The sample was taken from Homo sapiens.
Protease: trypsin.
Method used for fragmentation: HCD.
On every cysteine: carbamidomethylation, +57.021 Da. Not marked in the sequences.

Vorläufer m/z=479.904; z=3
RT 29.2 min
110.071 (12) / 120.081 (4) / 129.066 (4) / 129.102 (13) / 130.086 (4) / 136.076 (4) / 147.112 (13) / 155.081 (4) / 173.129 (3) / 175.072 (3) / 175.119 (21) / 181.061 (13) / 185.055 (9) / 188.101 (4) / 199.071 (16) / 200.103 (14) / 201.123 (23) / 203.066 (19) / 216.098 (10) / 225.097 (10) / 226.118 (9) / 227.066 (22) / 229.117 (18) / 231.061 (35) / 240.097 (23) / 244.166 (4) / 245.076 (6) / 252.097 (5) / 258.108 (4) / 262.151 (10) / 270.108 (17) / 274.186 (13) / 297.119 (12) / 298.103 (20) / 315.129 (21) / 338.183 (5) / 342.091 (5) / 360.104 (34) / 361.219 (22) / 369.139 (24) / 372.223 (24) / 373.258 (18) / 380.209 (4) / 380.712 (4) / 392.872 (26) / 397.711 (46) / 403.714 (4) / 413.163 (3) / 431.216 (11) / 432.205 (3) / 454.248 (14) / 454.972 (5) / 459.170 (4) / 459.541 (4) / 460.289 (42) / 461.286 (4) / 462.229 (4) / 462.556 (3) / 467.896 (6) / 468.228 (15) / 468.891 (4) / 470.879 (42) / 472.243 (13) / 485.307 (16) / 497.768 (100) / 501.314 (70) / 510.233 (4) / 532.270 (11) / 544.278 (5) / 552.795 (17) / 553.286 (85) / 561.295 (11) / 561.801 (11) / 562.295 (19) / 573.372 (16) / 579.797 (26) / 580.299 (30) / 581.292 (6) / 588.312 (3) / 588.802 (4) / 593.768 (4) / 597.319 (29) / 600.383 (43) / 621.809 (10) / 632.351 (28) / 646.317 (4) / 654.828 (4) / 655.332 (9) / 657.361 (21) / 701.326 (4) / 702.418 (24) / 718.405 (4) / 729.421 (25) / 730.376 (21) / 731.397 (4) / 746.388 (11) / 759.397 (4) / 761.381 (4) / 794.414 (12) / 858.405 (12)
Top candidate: Q[Deamidated]DAQSLHGDIPQK, strong, 95%
Mods: deamidation on Q1; Intensity explained: 33%; Protein: Nucleolar RNA helicase 2 (DDX21, Q9NR30); Location: 462-474; Organism: Homo sapiens; Order not fixed by the main ion series: G8-D9, P11-Q12
Ion assignments:
  497.768 y9(2+)
  553.286 y10-NH3(2+)
  397.711 y7(2+)
  597.319 y11(2+)
  372.223 y3
  227.066 b2-H2O
  315.129 internal DAQ
  657.361 y6
  298.103 b3-H2O
  552.795 y10-H2O(2+)
  485.307 y4
  454.248 y8(2+)
  147.112 y1
  129.102 y1-H2O
  794.414 y7
  110.071 H immonium
  561.801 y10(2+)
  245.076 b2
  338.183 internal SLH
  588.802 y11-NH3(2+)
  646.317 y12-NH3(2+)
  654.828 y12(2+)
  130.086 y1-NH3
  588.312 y11-H2O(2+)